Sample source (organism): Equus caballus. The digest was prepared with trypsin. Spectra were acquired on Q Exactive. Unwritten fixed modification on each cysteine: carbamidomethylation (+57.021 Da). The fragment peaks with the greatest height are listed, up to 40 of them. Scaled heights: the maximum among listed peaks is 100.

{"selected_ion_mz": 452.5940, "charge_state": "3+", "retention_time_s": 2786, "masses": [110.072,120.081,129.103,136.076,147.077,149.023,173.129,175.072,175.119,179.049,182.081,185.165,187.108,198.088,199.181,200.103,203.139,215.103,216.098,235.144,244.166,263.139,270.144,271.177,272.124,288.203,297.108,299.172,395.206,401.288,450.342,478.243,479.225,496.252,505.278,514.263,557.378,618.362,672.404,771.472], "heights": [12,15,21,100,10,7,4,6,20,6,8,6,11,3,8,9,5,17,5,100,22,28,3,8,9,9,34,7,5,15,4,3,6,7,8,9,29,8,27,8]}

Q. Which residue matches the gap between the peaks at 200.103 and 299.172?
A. For a gap of 99.069, the match is valine (V), with residue mass 99.068.

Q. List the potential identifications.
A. QAVNTAVDGVIIR [confident, 99%]

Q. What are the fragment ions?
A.
175.119  y1
200.103  b2
271.177  a3
272.124  internal-VDG
288.203  y2
299.172  b3
395.206  b4-H2O
401.288  y3
496.252  b5-H2O
514.263  b5
557.378  y5
672.404  y6
771.472  y7

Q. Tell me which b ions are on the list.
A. b2, b3 and b5.

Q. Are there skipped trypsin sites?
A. No.

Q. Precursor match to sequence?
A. The expected m/z is 452.5929, making the error +2.4 ppm.